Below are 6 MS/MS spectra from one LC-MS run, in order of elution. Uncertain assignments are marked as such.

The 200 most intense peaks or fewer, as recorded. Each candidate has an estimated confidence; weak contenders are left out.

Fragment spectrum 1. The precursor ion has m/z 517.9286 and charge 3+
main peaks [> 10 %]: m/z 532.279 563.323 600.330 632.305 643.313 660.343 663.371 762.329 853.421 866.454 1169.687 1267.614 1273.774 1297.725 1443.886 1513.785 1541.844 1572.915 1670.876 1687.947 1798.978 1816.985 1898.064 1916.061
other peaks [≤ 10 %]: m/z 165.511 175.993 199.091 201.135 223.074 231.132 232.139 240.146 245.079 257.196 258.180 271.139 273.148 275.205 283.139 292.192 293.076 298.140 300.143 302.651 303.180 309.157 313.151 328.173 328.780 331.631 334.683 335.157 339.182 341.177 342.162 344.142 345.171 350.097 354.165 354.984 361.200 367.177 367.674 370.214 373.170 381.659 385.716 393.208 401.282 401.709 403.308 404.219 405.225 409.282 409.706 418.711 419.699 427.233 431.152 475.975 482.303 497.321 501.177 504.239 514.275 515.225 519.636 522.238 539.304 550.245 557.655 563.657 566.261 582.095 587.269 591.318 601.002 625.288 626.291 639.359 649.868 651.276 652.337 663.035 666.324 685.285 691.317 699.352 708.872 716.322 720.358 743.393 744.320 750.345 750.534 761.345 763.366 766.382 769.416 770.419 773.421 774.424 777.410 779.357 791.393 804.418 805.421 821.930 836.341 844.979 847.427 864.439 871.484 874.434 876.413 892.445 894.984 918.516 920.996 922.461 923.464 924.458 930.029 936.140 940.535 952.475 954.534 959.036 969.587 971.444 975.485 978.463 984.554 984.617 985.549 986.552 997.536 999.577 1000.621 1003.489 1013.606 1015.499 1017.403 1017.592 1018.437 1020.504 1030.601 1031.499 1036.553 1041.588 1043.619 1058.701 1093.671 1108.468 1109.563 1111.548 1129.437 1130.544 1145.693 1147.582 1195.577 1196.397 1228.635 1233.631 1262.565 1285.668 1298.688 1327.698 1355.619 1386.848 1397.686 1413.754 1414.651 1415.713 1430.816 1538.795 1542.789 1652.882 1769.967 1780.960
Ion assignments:
- y2, 232.14
- y3, 303.18
- y4, 404.22
- y5, 532.28
- y6, 660.34
- y7, 773.42
- y9, 1031.50
- b6, 779.36
- b7, 892.45
- b8, 1020.50
- y5-H2O, 514.28
- y6-NH3, 643.31
- b3-NH3, 341.18
- b4-NH3, 504.24
- b5-H2O, 632.31
- b6-H2O, 761.35
- b6-NH3, 762.33
- b7-H2O, 874.43
- b8-NH3, 1003.49
- b9-H2O, 1130.54
- b9-NH3++, 566.26
- y4 isotope, 405.23
- y7 isotope, 774.42
Leading candidate: QTKYEELQQTAGR 85%
Mods: none
Precursor mass error: -3.2 ppm
Organism: Homo sapiens

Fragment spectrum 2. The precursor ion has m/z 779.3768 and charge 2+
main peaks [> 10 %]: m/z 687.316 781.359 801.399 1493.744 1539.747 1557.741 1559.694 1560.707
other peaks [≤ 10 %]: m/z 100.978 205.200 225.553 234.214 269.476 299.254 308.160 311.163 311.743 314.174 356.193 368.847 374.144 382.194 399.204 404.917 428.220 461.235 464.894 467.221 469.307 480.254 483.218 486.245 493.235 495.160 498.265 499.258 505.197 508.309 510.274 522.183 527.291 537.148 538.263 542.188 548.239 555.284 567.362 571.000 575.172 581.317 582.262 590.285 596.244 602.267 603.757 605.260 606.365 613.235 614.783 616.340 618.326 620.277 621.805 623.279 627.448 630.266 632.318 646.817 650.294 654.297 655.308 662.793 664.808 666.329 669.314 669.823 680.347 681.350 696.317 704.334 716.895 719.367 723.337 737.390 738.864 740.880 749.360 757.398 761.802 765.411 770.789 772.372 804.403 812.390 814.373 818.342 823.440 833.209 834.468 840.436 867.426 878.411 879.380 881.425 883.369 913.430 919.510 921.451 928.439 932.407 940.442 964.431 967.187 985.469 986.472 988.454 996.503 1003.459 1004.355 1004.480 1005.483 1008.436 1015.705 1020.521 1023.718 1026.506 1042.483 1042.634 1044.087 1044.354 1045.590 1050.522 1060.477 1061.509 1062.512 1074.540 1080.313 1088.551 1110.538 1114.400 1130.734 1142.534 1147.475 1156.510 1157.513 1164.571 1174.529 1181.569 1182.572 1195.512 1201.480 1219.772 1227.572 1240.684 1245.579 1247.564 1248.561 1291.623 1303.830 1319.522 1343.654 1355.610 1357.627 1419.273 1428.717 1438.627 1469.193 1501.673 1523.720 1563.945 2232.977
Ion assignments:
- y3, 399.20
- y7, 801.40
- y8, 1003.46
- y10, 1174.53
- y11, 1245.58
- y11++, 623.28
- y12++, 687.32
- b5, 498.27
- b6, 555.28
- b8, 814.37
- b9, 913.43
- b10, 1060.48
- y8-H2O, 985.47
- y8-H2O++, 493.24
- y10-CH4SO, 1110.54
- y10-H2O, 1156.51
- y11-CH4SO, 1181.57
- y11-H2O, 1227.57
- y11-NH3++, 614.78
- y12-H2O, 1355.61
- b5-H2O, 480.25
- b6-NH3, 538.26
- b10-H2O, 1042.48
- b11-NH3, 1142.53
- b12-CH4SO, 1182.57
- a6, 527.29
- p, 1557.74
- y8-H2O isotope, 986.47
- y10-H2O isotope, 1157.51
Leading candidate: LAQANGW[+15.9949]GVM[+15.9949]VSHR 80%; alternatively LAQANGW[+15.9949]GVMVSH[+15.9949]R 5%
Same sequence; the site is what is uncertain.
Organism: Homo sapiens

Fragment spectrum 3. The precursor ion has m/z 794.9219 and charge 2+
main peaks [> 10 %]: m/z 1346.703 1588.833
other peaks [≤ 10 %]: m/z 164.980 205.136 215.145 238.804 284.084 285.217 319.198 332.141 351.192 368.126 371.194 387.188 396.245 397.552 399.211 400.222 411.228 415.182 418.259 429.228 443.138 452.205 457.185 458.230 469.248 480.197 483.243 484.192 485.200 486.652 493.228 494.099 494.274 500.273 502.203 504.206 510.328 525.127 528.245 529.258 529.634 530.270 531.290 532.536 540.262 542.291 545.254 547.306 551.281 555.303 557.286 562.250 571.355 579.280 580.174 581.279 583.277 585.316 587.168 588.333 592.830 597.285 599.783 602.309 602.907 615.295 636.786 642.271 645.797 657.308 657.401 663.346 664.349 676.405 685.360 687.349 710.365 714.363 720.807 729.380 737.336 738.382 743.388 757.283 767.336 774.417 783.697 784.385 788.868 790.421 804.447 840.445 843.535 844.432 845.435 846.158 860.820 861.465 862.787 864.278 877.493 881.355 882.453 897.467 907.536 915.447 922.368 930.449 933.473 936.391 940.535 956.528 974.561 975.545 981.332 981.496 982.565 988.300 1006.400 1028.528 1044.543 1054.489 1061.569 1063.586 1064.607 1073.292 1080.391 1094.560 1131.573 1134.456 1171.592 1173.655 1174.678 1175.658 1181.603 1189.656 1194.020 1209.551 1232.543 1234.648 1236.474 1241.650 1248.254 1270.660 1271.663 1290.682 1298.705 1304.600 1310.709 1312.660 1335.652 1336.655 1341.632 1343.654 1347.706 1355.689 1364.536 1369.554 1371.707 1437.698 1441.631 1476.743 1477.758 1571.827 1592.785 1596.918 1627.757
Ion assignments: no ion series assigned
Leading candidate: no peptide assigned

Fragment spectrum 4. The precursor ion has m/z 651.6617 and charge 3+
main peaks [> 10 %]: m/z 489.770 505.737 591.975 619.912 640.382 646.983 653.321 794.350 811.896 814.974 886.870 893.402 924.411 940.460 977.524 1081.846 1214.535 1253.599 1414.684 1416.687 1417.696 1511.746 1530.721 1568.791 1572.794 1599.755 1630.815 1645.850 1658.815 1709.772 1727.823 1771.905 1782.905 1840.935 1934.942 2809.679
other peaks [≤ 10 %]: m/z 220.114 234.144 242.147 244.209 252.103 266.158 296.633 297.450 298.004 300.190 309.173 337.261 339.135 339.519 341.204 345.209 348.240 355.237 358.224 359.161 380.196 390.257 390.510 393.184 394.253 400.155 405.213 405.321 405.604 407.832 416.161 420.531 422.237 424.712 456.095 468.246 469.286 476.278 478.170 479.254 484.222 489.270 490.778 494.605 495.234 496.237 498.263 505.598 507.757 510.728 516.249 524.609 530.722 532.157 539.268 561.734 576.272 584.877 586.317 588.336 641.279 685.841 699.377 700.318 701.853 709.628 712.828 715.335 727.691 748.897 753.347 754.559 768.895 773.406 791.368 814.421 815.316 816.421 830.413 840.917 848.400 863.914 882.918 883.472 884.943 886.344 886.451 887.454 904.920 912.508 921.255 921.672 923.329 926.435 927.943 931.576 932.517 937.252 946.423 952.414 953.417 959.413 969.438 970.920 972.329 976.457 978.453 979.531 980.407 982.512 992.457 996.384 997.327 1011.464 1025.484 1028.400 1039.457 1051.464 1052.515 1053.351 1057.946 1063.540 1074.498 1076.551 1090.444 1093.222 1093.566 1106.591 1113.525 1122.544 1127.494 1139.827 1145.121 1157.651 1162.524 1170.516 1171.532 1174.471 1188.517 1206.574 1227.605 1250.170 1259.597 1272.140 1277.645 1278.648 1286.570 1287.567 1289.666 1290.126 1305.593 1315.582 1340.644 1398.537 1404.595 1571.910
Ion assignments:
- y6, 791.37
- y8, 976.46
- y14++, 863.91
- y14+++, 576.27
- b3, 355.24
- b8, 977.52
- b8++, 489.27
- b11, 1277.65
- b12, 1414.68
- b13, 1511.75
- b14, 1658.82
- b15, 1771.91
- b15++, 886.45
- y8-NH3, 959.41
- y11-H2O, 1315.58
- y14-NH3, 1709.77
- a14, 1630.82
- b11 isotope, 1278.65
Leading candidate: ILQHKDELNADHPFIY 98%
Mods: none
Precursor mass error: -8.2 ppm
Organism: Homo sapiens

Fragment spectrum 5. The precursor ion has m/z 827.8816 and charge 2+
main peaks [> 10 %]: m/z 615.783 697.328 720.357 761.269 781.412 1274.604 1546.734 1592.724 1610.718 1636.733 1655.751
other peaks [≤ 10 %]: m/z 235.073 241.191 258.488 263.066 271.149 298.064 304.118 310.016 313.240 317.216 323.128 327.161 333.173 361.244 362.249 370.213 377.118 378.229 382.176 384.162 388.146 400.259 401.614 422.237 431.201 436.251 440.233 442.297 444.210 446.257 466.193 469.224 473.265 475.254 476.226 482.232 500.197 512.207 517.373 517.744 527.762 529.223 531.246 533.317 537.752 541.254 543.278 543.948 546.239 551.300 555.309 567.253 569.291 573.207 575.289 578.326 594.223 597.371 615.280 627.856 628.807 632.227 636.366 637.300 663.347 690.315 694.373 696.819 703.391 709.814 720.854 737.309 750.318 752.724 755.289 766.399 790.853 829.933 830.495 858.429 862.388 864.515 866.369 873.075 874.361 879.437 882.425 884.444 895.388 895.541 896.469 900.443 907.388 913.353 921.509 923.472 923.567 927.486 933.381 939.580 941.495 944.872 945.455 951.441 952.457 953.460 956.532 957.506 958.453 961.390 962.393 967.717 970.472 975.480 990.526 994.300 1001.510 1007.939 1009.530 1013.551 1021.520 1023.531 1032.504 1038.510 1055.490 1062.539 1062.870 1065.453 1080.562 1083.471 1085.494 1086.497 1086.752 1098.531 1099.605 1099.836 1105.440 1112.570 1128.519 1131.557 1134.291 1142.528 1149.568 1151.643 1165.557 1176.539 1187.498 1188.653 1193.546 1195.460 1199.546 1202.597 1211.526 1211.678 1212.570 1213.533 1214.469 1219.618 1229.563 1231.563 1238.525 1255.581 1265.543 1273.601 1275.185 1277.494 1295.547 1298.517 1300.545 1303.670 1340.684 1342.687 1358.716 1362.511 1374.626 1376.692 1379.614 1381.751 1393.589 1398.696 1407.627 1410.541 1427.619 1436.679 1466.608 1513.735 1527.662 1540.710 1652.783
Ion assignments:
- y3, 361.24
- y6, 694.37
- y7, 781.41
- y9, 1023.53
- y10, 1176.54
- y11, 1273.60
- y11++, 637.30
- y12, 1436.68
- b3, 382.18
- b5, 632.23
- b6, 761.27
- b7, 874.36
- b8, 961.39
- b10, 1195.46
- b12, 1407.63
- y4-H2O, 442.30
- y8-CH4SO, 830.50
- y11-H2O, 1255.58
- y12-H2O++, 709.81
- a12, 1379.61
- y3 isotope, 362.25
- b8 isotope, 962.39
Leading candidate: AFYPEEISSM[+15.9949]VLTK, carrying an aluminium ion in place of three protons (+23.958 Da) at an undetermined site 40%

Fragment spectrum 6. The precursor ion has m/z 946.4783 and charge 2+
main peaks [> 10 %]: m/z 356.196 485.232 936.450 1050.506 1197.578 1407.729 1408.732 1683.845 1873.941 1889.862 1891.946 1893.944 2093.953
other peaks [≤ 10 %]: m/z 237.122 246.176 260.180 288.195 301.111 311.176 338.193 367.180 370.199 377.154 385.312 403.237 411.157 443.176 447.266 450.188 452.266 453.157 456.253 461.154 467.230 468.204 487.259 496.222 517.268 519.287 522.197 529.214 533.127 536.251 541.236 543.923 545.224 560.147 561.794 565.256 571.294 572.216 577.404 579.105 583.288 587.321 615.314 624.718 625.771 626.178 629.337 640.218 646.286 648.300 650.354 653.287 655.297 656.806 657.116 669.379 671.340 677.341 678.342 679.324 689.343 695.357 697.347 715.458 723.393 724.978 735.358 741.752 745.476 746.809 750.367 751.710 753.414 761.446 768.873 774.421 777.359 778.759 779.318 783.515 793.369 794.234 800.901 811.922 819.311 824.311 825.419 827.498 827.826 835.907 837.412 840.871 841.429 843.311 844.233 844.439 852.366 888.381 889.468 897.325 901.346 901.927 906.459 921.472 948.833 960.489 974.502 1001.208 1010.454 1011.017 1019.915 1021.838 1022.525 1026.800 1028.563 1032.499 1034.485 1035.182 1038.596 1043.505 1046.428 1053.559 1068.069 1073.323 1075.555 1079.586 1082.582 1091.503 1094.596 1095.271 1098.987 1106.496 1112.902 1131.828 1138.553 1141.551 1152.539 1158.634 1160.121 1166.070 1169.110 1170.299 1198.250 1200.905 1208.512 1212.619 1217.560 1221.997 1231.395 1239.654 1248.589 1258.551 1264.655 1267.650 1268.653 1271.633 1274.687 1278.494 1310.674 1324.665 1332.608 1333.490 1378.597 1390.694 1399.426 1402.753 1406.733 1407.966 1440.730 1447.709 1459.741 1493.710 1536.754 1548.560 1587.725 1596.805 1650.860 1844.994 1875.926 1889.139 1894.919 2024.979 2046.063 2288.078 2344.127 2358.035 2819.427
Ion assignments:
- y2, 288.20
- y4, 517.27
- y7, 921.47
- y8, 1050.51
- y9, 1197.58
- y10, 1310.67
- y11, 1407.73
- y12, 1536.75
- y12++, 768.87
- y13++, 825.42
- b4, 485.23
- y8-H2O, 1032.50
- y11-NH3, 1390.69
- y11-H2O++, 695.36
- b4-NH3, 468.20
- b5-NH3, 565.26
- b6-NH3, 678.34
- b13-NH3, 1587.73
- p, 1891.95
- y11 isotope, 1408.73
Leading candidate: QNLEPLFEQYIN[+0.9840]NLR 55%; alternatively QNLEPLFEQYINN[+0.9840]LR 40%
Same sequence; the site is what is uncertain.

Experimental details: Species sampled: Homo sapiens. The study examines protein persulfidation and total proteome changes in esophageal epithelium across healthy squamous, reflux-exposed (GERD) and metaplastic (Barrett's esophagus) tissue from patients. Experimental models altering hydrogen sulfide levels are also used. Biopsies lysed in HEN buffer with NBF-Cl; persulfidated proteins enriched (dimedone-based switch) or total proteome after methanol/chloroform precipitation; trypsin digestion, HLB desalting; nanoLC C18 gradient, timsTOF Pro 2 PASEF DDA; PEAKS Online. Recorded for this sample: material: esophageal biopsy. Proteolysis was carried out with trypsin. Acquisition was done on timsTOF Pro 2.